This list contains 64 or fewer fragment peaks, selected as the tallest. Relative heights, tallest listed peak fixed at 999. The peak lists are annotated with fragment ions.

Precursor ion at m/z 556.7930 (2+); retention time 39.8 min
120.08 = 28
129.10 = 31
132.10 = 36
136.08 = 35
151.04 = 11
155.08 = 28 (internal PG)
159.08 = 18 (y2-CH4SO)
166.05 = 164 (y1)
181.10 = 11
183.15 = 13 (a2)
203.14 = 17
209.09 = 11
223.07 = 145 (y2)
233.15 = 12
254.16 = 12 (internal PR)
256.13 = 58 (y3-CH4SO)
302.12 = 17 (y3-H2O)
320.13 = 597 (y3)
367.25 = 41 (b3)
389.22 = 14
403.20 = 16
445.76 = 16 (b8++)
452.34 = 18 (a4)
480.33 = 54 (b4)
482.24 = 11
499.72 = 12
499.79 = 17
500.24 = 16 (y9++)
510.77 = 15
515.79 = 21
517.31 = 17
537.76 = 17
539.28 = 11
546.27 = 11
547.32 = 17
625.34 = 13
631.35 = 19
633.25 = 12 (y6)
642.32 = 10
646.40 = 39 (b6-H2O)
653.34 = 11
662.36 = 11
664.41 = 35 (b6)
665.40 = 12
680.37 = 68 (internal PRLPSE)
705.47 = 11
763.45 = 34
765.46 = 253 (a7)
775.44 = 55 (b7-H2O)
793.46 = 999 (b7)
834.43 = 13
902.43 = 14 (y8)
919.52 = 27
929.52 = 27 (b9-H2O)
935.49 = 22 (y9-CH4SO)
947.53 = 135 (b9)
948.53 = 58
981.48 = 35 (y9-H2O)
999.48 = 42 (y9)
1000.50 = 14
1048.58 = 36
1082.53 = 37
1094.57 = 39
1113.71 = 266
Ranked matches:
1) LPRLPSEPGM[Oxidation], near certain, 99%
Mods: oxidation on M10; Calculated monoisotopic mass: 1111.5696 Da; Mass error: +1.7 ppm; Share of listed intensity explained: 75%; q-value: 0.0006; Neutral mass: 1111.571 Da

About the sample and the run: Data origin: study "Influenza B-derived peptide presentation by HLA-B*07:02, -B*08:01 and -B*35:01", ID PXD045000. Sample organism: Homo sapiens. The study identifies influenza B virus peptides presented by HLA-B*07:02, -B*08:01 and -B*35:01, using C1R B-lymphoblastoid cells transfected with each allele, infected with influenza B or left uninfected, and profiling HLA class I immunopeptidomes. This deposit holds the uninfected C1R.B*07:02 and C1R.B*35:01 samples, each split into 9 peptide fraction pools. Experimental condition: strain: C1R.B*07:02; material: B-lymphoblastoid cells; genotype: transfected with HLA-B*07:02; treatment: uninfected; extract: HLA class I peptides immunopurified with W6/32 antibody; fraction: pool 8. Digestion: none; peptides measured without protease treatment. Spectra from Q Exactive.